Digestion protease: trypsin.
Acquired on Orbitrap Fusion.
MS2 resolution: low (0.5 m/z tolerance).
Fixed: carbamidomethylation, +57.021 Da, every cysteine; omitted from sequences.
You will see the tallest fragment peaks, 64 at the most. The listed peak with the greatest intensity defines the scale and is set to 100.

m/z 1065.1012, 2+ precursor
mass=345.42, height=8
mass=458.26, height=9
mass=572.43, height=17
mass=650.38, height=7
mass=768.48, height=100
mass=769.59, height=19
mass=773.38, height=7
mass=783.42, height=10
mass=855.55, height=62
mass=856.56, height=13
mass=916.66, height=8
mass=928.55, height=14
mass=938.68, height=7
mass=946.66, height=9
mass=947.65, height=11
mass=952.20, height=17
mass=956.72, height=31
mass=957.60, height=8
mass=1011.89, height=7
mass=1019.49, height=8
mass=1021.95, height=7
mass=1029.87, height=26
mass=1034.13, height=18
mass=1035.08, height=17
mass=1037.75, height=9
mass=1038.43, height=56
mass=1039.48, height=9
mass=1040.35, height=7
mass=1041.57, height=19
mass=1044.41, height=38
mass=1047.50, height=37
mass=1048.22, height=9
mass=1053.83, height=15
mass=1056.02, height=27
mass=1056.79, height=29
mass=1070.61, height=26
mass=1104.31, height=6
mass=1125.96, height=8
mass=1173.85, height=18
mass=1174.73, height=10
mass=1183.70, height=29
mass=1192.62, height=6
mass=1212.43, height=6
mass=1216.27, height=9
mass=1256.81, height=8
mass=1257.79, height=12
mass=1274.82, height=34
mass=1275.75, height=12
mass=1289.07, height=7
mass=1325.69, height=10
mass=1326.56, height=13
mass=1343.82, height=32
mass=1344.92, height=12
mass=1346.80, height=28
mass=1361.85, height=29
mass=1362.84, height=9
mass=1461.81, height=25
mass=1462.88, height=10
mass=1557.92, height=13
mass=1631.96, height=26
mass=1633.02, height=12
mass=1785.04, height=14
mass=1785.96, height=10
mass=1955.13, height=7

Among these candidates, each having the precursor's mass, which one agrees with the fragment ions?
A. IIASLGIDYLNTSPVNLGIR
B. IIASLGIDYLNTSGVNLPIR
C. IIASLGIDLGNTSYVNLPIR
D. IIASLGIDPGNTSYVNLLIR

A; IIASLGIDYLNTSPVNLGIR. A count of matched b and y ions gives 21 for A, 16 for B, 7 for C and 8 for D.

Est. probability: 99%
Identified fragments: 345.42 -> y3, 458.26 -> y4, 572.43 -> y5, 650.38 -> b7-H2O, 768.48 -> y7, 769.59 -> y7 13C, 783.42 -> b8, 855.55 -> y8, 856.56 -> y8 13C, 916.66 -> y17²⁺, 928.55 -> b9-H2O, 938.68 -> y9-H2O, 946.66 -> b9, 952.20 -> y18²⁺, 956.72 -> y9, 957.60 -> y9 13C, 1041.57 -> b10-H2O, 1056.02 -> p-H2O²⁺, 1070.61 -> y10, 1173.85 -> b11, 1174.73 -> b11 13C, 1183.70 -> y11, 1256.81 -> b12-H2O, 1257.79 -> b12-NH3, 1274.82 -> b12, 1275.75 -> b12 13C, 1343.82 -> b13-H2O, 1344.92 -> b13-H2O 13C, 1346.80 -> y12, 1361.85 -> b13, 1362.84 -> b13 13C, 1461.81 -> y13, 1462.88 -> y13 13C, 1557.92 -> b15, 1631.96 -> y15, 1633.02 -> y15 13C, 1785.04 -> b17, 1785.96 -> b17 13C, 1955.13 -> b19